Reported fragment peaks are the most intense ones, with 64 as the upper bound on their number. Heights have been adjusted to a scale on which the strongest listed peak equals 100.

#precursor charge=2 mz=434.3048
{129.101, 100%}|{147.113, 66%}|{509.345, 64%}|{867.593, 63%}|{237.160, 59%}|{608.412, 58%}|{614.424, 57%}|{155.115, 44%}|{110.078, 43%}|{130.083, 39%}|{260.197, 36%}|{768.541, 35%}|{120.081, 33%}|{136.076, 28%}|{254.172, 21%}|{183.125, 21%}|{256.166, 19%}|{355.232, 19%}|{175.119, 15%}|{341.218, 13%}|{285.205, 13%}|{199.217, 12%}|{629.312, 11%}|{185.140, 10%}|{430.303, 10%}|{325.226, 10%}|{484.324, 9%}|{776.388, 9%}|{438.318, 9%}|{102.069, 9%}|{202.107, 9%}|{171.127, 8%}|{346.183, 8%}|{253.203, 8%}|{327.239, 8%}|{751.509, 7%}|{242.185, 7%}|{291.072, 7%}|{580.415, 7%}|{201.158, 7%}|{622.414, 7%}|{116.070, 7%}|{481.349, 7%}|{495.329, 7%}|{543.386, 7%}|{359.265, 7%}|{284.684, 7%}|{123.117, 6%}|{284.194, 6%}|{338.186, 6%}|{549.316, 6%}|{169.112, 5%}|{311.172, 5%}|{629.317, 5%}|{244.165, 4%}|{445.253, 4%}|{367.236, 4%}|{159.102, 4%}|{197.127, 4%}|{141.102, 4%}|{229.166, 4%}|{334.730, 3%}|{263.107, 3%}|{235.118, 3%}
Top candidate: (+26)-VKAIAVLK
Probability correct: 90%
Calculated mass: 866.5953 Da
Explained intensity: 47%
Bonds covered: 6 of 7
Observed mass: 866.595 Da
Order not shown by the fragments: V1-K2
Assignments:
y1-H2O 129.101
y1 147.113
b5 509.345
b2-NH3 237.160
b6 608.412
y6 614.424
y2 260.197
AIA internal 256.166
AIAV internal 355.232
y4 430.303
b3 325.226
y2-H2O 242.185
a6 580.415
a5 481.349
y5 543.386
y3 359.265
IAV internal 284.194

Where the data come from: Proteins were cut into peptides with trypsin.